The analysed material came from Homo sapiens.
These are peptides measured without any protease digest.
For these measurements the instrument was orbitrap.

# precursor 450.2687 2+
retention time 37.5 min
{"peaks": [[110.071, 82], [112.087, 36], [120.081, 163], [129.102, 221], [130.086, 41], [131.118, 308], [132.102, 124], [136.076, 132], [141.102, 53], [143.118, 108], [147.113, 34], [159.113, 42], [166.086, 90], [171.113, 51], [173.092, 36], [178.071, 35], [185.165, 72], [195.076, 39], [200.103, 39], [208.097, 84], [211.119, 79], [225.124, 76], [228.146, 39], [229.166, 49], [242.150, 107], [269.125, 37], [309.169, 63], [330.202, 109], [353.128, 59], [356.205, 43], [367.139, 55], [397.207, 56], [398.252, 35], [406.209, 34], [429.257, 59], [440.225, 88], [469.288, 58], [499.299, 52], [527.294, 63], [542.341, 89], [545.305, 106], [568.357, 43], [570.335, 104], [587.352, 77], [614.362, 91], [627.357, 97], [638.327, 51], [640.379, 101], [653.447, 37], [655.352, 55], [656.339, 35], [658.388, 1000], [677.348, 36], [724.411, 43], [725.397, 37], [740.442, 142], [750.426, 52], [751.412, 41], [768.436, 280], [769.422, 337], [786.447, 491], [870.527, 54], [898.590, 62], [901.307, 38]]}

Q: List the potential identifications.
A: LQARTPTL
ID confidence: 98%

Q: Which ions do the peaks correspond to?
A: immonium R-NH3 (112.087), y1 (132.102), internal QA (200.103), b2-NH3 (225.124), internal AR (228.146), b2 (242.150), y3 (330.202), internal QAR (356.205), b4 (469.288), a5 (542.341), b5 (570.335), y5 (587.352), y6-H2O (640.379), y6 (658.388), a7 (740.442), b7-H2O (750.426), b7-NH3 (751.412), b7 (768.436), y7-NH3 (769.422), y7 (786.447)

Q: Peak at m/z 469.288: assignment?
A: The peak at m/z 469.288 is b4: the first 4 residues (LQAR), charge 1+.

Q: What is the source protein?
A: Nestin (NES, P48681), residues 378 to 385.